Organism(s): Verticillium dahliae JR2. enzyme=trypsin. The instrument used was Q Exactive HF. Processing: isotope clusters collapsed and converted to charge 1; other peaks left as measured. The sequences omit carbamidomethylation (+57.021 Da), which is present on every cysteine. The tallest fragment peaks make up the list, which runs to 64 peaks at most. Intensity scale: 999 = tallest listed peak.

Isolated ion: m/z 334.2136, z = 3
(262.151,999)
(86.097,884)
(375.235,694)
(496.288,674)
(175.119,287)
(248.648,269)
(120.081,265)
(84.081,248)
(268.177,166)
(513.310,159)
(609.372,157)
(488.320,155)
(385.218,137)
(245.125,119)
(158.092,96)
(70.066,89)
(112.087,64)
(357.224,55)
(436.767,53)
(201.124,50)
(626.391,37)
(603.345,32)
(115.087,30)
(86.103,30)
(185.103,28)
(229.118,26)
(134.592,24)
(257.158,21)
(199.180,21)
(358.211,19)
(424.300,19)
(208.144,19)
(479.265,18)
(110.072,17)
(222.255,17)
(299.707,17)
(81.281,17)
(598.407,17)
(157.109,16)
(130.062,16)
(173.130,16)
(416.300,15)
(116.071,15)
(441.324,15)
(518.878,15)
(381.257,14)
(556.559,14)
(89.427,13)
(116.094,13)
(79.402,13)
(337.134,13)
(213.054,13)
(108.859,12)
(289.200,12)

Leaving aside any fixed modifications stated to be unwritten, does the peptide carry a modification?
None to report.

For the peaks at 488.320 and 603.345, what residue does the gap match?
The spacing comes out at 115.025. That corresponds to aspartate (D), residue mass 115.027.

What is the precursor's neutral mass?
M = (m/z − 1.00728) × 3 = 999.619 Da.

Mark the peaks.
84.08 (Imm-K-NH3); 86.10 (Imm-L/I); 112.09 (Imm-R-NH3); 134.59 (b2-NH3^2+); 157.11 (y1-H2O); 158.09 (y1-NH3); 173.13 (int(IS-CO)); 175.12 (y1); 201.12 (int(IS)); 229.12 (int(ID)); 245.13 (y2-NH3); 248.65 (b4-NH3^2+); 257.16 (b4^2+); 262.15 (y2); 268.18 (b2-NH3); 357.22 (y3-H2O); 358.21 (y3-NH3); 375.24 (y3); 381.26 (b3-NH3); 385.22 (int(RID)); 436.77 (y7^2+); 488.32 (y4); 496.29 (b4-NH3); 513.31 (b4); 603.35 (y5); 609.37 (b5-NH3); 626.39 (b5)

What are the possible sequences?
1. KRIDIISR (0.99)

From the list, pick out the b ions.
b4 and b5.

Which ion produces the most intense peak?
The signal at m/z 262.151 is annotated y2: the last 2 residues (SR), charge 1+.